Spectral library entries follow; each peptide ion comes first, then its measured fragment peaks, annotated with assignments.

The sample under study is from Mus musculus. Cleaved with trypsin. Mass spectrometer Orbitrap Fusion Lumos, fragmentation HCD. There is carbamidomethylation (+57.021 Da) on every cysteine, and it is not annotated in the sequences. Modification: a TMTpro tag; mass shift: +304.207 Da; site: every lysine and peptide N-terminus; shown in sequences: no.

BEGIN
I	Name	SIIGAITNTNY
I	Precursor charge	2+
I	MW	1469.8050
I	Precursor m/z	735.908
746.472/100.0 (b5)
675.435/53.1 (b4)
505.330/32.3 (b2)
618.414/29.5 (b3)
216.098/27.7 (internal TN)
859.555/27.6 (b6)
392.246/19.7 (b1)
718.477/16.0 (a5)
338.221/11.0
136.076/10.2 (Y immonium)
960.603/8.4 (b7)
477.335/8.3 (a2)
198.087/8.1 (internal TN-18)
279.097/7.0 (y2-17)
745.470/6.8
831.561/6.2 (a6)
262.071/6.1
305.214/6.0 (whole tag)
296.124/6.0 (y2)
299.135/5.9 (internal TNT-18)
373.740/5.6
480.806/5.5
451.319/5.1
199.071/5.1
313.114/4.8
317.145/4.7 (internal TNT)
178.373/4.7
942.592/4.5 (b7-18)
487.320/4.4 (b2-18)
590.418/4.0 (a3)
188.103/3.9 (internal TN-28)
230.170/3.8
309.711/3.8
674.433/3.8
237.087/3.8
197.128/3.6 (internal IT-18)
334.139/3.5
171.076/3.4
414.162/3.1
215.139/2.9 (internal IT)
182.081/2.8 (y1)
1074.645/2.8 (b8)
181.061/2.6
523.360/2.6
216.065/2.4
282.108/2.4
388.288/2.3
217.082/2.3
504.327/2.2
325.187/2.1
314.098/2.1
261.087/2.0
172.071/1.9
432.172/1.9
242.150/1.9 (internal IGA)
233.180/1.8
136.062/1.8
110.071/1.8
300.119/1.7
617.411/1.7
250.118/1.7
858.553/1.7
364.251/1.7 (a1)
415.146/1.6
END
Confidence in the match: 0.99